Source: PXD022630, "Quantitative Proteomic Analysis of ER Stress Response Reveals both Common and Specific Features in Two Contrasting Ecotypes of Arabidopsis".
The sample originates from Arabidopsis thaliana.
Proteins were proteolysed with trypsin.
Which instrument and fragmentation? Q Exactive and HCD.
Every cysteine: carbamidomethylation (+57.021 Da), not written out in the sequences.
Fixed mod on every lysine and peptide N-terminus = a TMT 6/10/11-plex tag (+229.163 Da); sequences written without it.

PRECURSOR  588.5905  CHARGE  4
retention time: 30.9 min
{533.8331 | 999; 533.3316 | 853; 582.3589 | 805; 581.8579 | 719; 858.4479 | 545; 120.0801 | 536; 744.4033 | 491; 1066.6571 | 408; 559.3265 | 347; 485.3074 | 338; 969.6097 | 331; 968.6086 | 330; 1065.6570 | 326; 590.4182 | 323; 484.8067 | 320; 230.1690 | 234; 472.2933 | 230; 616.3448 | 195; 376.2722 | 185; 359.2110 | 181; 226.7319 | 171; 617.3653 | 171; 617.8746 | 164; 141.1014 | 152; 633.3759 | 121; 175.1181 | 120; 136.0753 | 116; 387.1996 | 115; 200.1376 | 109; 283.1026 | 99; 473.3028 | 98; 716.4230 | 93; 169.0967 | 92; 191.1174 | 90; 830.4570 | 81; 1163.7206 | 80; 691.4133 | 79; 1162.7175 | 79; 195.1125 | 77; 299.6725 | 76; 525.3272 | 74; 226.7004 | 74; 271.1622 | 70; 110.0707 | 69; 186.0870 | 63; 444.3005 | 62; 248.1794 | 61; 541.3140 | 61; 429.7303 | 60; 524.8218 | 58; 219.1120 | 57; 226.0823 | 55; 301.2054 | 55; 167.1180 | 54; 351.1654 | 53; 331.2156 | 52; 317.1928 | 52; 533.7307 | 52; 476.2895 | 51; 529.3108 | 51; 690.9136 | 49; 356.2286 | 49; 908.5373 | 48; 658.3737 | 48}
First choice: EISGQNIFAPPPEIKPR (99%)
Formula: C102[13C]8H177N25[15N]2O29; Calculated mass: 2350.3415 Da; Precursor mass error: -3.6 ppm; Share of listed intensity explained: 80%; Neutral mass: 2350.333 Da
Ion assignments:
y7^2+ isotope	533.8331
y7^2+	533.3316
y8^2+ isotope	582.3589
y8^2+	581.8579
b6	858.4479
imm. F	120.0801
b5	744.4033
y7 isotope	1066.6571
b3	559.3265
y6^2+ isotope	485.3074
y6 isotope	969.6097
y6	968.6086
y7	1065.6570
y6^2+	484.8067
whole tag	230.1690
b2	472.2933
b4	616.3448
b1	359.2110
internal-AP-CO	141.1014
y1	175.1181
b2 isotope	473.3028
internal-AP	169.0967
internal-FA-CO	191.1174
a6	830.4570
y8 isotope	1163.7206
y10^2+ isotope	691.4133
y8	1162.7175
internal-PP	195.1125
y7-NH3^2+ isotope	525.3272
internal-GQ	186.0870
a2	444.3005
y4^3+	248.1794
b3-H2O	541.3140
y7-NH3^2+	524.8218
internal-FA	219.1120
internal-PP-CO	167.1180
a1	331.2156
y6-NH3^2+	476.2895
y10^2+	690.9136